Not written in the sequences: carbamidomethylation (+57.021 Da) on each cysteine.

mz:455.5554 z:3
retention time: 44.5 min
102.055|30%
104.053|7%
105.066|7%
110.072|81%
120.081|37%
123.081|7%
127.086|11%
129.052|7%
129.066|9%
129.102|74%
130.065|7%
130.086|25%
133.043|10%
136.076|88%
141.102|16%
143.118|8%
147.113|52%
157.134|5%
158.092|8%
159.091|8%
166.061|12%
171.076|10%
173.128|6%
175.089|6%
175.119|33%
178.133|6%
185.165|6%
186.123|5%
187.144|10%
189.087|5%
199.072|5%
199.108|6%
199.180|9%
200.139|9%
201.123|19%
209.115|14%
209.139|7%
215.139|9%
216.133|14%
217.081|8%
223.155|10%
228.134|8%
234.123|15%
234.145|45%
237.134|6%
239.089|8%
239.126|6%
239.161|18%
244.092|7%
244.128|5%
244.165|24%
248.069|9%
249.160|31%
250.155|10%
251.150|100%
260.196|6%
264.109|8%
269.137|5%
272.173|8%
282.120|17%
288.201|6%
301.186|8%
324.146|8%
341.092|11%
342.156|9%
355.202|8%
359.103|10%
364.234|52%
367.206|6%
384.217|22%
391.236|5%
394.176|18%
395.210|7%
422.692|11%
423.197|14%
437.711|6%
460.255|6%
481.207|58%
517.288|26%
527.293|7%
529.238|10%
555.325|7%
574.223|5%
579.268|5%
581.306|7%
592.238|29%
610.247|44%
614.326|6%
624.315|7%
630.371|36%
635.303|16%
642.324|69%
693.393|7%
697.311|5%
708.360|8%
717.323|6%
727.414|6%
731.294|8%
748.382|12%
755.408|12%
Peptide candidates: {"LHLYDIESCSK": "very strong"}
Theoretical neutral mass: 1363.6442 Da | Precursor mass error: +0.1 ppm | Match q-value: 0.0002 | Protein match: Intraflagellar transport protein 172 homolog (Ift172, Q6VH22) | Position in protein: 509-519 | Taxon: Mus musculus | Residues the ladder does not order: L1-H2
Marked peaks:
imm(E): 102.055
imm(H): 110.072
y1-H2O: 129.102
y1-NH3: 130.086
imm(C(cam)): 133.043
imm(Y): 136.076
y1: 147.113
internal-ES-CO: 189.087
internal-ES-H2O: 199.072
y2-H2O: 216.133
internal-ES: 217.081
a2: 223.155
y2: 234.145
internal-SC: 248.069
b2: 251.150
b3: 364.234
y3: 394.176
y4: 481.207
b4: 527.293
internal-HLYD: 529.238
y5-H2O: 592.238
y5: 610.247
a5: 614.326
b5-H2O: 624.315
b5: 642.324
a6: 727.414
b6: 755.408

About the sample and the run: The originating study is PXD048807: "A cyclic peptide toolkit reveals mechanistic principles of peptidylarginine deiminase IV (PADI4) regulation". Organism of origin: Mus musculus. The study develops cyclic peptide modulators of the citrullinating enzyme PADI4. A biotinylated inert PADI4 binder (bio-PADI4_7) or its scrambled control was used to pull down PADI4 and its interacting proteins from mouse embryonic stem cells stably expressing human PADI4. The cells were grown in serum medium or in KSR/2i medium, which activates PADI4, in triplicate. Conditions of this sample: strain: E14 mouse embryonic stem cells; material: cell lysate; genotype: stable expression of human PADI4; extract: cyclic peptide pull-down. The enzyme used for digestion was trypsin. Instrument = Q Exactive; fragmentation = HCD.